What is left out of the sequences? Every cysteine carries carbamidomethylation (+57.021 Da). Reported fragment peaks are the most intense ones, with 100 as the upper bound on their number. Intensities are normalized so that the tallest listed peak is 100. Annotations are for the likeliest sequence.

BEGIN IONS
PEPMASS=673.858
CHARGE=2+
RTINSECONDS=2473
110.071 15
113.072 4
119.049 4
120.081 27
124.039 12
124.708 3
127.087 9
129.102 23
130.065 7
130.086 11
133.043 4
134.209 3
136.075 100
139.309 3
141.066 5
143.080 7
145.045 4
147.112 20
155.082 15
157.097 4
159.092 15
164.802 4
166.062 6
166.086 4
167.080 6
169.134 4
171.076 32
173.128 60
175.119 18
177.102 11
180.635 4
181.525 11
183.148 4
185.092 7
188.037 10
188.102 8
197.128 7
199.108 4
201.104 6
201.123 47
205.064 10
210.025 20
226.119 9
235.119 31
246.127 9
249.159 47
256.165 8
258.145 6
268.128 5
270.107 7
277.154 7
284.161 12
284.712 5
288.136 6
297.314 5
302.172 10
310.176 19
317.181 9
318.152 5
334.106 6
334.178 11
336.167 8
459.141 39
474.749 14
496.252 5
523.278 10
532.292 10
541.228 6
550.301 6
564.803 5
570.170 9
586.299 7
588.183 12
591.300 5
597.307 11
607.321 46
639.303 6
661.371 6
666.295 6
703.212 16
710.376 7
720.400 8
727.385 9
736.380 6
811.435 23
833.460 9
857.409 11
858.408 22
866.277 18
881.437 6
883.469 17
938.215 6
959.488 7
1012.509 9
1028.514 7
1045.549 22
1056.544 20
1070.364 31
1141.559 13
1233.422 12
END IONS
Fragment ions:
immonium H: 110.07
y1-H2O: 129.10
y1-NH3: 130.09
immonium Y: 136.08
y1: 147.11
immonium W: 159.09
a2: 173.13
b2: 201.12
b3-H2O: 284.16
b3: 302.17
y2: 310.18
int. TPH: 336.17
y7²⁺: 474.75
y3: 496.25
y8²⁺: 523.28
int. PHTIT: 550.30
y9-H2O²⁺: 564.80
y4: 597.31
y5: 710.38
int. PHTITW: 736.38
y6: 811.44
b8-H2O: 833.46
y8-NH3: 1028.51
y8: 1045.55
Putative peptide: SLTPHTITWYK
Probability correct: 99%
Intensity explained: 36%; Source protein: Basement membrane-specific heparan sulfate proteoglycan core protein (Hspg2, E9PZ16); Residues: 2557-2567; Taxon: Mus musculus; Measured neutral mass: 1345.701 Da; Order not shown by the fragments: S1-L2

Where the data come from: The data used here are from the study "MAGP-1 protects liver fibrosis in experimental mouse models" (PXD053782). Species of origin: Mus musculus. The proteins underwent trypsin digestion. Peptides were fragmented with HCD and the spectra were recorded on LTQ Orbitrap Elite.